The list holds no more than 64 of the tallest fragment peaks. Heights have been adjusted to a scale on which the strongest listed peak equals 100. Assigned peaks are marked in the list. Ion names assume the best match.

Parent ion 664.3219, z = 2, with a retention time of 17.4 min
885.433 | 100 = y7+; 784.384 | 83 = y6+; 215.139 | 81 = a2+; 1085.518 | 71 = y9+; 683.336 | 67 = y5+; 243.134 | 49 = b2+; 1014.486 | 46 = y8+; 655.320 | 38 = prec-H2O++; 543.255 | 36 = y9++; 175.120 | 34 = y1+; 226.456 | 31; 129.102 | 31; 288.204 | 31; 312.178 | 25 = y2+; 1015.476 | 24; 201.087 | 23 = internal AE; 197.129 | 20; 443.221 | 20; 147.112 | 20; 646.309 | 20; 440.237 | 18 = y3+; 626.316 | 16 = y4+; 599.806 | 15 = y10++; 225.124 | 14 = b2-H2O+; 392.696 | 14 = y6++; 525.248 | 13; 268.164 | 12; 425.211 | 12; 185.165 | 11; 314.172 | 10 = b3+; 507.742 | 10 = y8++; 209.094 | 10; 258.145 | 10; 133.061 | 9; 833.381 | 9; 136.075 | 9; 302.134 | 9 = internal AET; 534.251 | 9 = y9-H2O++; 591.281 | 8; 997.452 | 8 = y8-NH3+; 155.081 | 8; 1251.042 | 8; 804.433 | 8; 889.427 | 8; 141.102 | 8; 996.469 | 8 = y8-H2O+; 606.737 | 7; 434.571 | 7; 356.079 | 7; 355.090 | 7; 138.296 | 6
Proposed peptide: ELAETTGWQHR
Confidence: 0.99
Modifications: none; Formula: C57H86N18O19; Share of listed intensity explained: 68%; Observed mass: 1326.629 Da; Stretches of unproven order: none

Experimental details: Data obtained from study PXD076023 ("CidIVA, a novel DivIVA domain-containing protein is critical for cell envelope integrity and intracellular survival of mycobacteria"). The study examines the function of DivIVA-domain proteins of Mycobacterium smegmatis, here the interaction partners of Msm5083 in lipid biogenesis. Anti-FLAG immunoprecipitates from a strain expressing 3XFLAG-tagged Msm5083 and from a control strain carrying the empty 3XFLAG vector, both grown 12 h, were compared in four biological replicates each. Sample details: organism: Mycobacterium smegmatis; material: cell lysate immunoprecipitate; treatment: anti-FLAG pull-down; time: 12 h growth. Protein cleavage by trypsin. Instrument and fragmentation method: orbitrap, HCD.